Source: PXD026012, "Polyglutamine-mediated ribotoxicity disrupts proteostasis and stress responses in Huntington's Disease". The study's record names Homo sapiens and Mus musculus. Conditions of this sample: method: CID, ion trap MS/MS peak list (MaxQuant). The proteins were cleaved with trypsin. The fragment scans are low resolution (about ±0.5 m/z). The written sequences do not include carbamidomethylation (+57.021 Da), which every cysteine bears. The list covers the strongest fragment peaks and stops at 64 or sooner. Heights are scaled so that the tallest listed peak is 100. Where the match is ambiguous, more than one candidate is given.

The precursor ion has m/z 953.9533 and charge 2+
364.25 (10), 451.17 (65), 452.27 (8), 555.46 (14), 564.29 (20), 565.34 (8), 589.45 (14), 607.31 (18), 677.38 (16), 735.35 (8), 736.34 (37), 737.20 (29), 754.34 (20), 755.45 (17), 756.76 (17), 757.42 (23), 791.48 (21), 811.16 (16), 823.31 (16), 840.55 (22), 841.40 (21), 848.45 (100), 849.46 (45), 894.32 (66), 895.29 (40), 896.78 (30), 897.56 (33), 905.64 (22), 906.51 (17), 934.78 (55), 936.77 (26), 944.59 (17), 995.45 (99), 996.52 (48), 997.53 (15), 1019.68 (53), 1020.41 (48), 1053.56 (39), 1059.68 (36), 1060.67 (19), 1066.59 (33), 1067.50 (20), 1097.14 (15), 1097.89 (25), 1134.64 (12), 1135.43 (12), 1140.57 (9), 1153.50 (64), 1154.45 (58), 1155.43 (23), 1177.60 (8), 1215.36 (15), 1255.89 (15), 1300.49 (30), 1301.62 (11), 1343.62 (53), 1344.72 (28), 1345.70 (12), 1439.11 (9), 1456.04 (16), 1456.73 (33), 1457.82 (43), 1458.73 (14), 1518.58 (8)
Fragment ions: none made
Potential peptides: no peptide assigned
Precursor neutral mass: 1905.892 Da